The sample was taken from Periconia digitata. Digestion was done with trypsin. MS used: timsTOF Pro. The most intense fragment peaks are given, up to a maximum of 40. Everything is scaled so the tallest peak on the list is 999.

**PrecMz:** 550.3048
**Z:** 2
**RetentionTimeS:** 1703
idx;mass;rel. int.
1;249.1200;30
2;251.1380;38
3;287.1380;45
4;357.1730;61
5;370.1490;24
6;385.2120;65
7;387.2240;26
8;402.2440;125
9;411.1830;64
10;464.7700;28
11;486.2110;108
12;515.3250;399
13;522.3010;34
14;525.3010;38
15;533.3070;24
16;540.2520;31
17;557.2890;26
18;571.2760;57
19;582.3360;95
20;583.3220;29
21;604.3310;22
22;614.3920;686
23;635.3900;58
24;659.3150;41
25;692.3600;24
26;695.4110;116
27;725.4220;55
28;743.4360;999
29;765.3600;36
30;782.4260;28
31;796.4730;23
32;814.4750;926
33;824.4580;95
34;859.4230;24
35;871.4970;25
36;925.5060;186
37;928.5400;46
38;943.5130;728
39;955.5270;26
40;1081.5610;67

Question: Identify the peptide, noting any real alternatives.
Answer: GVEAEVLNLR [0.99]

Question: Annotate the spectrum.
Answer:
402.24 → y3
515.33 → y4
614.39 → y5
743.44 → y6
814.48 → y7
943.51 → y8
357.17 → b4
486.21 → b5
925.51 → b9
385.21 → y3-NH3
725.42 → y6-H2O
796.47 → y7-H2O

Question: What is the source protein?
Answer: Pyruvate dehydrogenase E1 component subunit beta (PDIGIT_LOCUS13560, A0A9W4XQC4), residues 278 to 287.

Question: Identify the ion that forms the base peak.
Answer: The signal at m/z 743.4360 is annotated y6: the last 6 residues (EVLNLR), charge 1+.

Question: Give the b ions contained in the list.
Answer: b4, b5 and b9.

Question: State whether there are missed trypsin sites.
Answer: Missed cleavages: none.